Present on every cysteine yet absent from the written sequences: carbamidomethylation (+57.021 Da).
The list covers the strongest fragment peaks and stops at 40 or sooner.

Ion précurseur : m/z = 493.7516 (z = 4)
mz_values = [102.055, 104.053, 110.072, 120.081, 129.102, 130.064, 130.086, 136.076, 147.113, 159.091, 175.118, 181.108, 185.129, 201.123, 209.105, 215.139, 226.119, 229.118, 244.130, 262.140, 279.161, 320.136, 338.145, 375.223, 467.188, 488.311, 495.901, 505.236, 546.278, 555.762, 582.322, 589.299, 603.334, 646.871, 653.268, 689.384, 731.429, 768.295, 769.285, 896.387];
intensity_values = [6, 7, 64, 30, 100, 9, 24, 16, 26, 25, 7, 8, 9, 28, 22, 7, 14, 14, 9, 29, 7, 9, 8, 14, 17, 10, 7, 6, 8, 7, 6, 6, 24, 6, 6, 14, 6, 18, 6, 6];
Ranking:
#1 HAEEWDKITMKDLIDK	0.99
Calculated mass: 1970.9772 Da | Intensity explained: 77% | Cleavages seen: 14 of 15 | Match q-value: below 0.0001 | Neutral mass: 1970.977 Da | Stretches of unproven order: H1-A2
Assigned peaks: 147.113 [y1] | 262.140 [y2] | 375.223 [y3] | 488.311 [y4] | 603.334 [y5] | 731.429 [y6] | 209.105 [b2] | 338.145 [b3] | 467.188 [b4] | 653.268 [b5] | 768.295 [b6] | 896.387 [b7] | 505.236 [b8²⁺] | 555.762 [b9²⁺] | 129.102 [y1-H2O] | 130.086 [y1-NH3] | 244.130 [y2-H2O] | 320.136 [b3-H2O] | 181.108 [a2] | 201.123 [int DL-CO] | 215.139 [int IT] | 229.118 [int DL] | 102.055 [imm E] | 104.053 [imm M] | 110.072 [imm H] | 159.091 [imm W]

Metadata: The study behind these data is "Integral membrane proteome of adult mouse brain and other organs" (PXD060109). The sample comes from Mus musculus. Sample details: genotype: wild type; material: intestine; extract: integral membrane fraction (carbonate-extracted); time: adult. The peptides come from proteins digested with trypsin.